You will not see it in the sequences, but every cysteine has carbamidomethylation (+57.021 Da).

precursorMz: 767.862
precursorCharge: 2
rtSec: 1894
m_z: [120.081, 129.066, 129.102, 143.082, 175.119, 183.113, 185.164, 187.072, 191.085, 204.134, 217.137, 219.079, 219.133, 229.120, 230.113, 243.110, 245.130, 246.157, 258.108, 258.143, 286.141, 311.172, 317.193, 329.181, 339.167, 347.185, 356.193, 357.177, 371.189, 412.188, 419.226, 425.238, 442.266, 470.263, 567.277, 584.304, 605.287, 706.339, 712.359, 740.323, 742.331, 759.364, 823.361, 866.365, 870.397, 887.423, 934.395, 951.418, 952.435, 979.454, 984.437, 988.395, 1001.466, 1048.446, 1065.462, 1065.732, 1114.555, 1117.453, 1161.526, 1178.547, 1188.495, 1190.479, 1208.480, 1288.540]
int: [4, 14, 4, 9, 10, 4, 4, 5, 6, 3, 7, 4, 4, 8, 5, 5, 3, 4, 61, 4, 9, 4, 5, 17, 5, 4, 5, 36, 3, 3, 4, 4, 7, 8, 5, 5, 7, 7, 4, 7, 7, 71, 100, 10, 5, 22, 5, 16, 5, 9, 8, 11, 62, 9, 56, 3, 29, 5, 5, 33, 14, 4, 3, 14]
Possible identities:
- AGEVINQPM(+15.99)MMAAR: 0.35
- AGEVINQPMM(+15.99)MAAR: 0.35
- AGEVINQPMMM(+15.99)AAR: 0.25
Positional isomers that this scan does not fully resolve.
Source protein: Vinculin (VCL, P18206)
Position in protein: 890-903
Precursor neutral mass: 1533.709 Da
Interpreted peaks for the first candidate:
y7: 823.361
y7-CH4SO: 759.364
y9-CH4SO: 1001.466
b3: 258.108
y9: 1065.462
b4: 357.177
y10: 1178.547
y10-CH4SO: 1114.555
y8-CH4SO: 887.423
a4: 329.181
y8: 951.418
b2: 129.066
y1: 175.119
y9-NH3: 1048.446
internal AA: 143.082
internal GEV: 286.141
internal EV: 229.120
b5: 470.263
a5: 442.266
y3: 317.193
internal GE: 187.072
internal NQ: 243.110
b6-NH3: 567.277
y8-NH3: 934.395
y10-NH3: 1161.526
b6: 584.304
internal INQ: 356.193
a3: 230.113
b4-H2O: 339.167
b7: 712.359
y2: 246.157
y7++: 412.188

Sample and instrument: Sample species: Homo sapiens. Protein digestion was performed with trypsin.